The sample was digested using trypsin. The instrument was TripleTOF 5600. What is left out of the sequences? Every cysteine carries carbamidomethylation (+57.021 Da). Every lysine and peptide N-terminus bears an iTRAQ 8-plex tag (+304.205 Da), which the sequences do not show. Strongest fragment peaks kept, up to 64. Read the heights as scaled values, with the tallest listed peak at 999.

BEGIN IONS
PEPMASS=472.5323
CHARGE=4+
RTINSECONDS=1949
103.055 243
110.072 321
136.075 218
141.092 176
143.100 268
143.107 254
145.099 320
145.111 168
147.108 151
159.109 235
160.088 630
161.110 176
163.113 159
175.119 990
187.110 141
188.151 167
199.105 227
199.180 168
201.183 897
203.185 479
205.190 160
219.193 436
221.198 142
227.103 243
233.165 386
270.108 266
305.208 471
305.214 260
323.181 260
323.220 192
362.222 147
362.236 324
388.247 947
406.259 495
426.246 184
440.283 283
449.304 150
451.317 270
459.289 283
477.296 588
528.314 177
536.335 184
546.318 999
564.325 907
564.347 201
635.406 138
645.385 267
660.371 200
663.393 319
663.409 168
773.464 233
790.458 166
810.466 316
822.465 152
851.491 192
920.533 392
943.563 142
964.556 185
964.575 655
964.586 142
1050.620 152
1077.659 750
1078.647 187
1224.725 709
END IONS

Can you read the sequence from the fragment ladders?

The precursor ion (m/z 472.5323, charge 4+) has a neutral mass of 1886.100 Da.

Stepping through the y ions from the C-terminus, beginning from water plus a proton (19.018):
y1 175.119: +156.101 = R
y? 851.491: +676.372 = an unread stretch
y? 964.575: +113.084 = L/I
y? 1077.659: +113.084 = L/I
y? 1224.725: +147.066 = F
Interval from the last y ion to the full peptide (MH+): 662.38 = an unread stretch

b-ion ladder, read starting at the N-terminus, from a single proton (1.007):
b1 406.259: +405.252 = T with the terminal +304.21
b2 477.296: +71.037 = A
b3 564.325: +87.029 = S
b4 663.393: +99.068 = V
b5 810.466: +147.073 = F

Putting the steps together: TASVFLL[676.372 Da]R. This is not a full sequence. Mass does not tell L from I, so L stands for either.

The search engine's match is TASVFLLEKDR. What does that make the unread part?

EK[iTRAQ8plex]D accounts for the 676.372 gap (calc. 676.370).
Calculated mass 1886.109 Da; observed 1886.100 Da.

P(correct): 99%
Marked peaks:
ion	m/z
y1	175.119
tag ion	305.214
b1	406.259
y4(2+)	426.246
a2	449.304
b2-H2O	459.289
b2	477.296
a3	536.335
b3-H2O	546.318
b3	564.325
a4	635.406
b4-H2O	645.385
b4	663.393
internal-LEKD	790.458
b5	810.466
y4	851.491
y5	964.575
y6	1077.659
y7	1224.725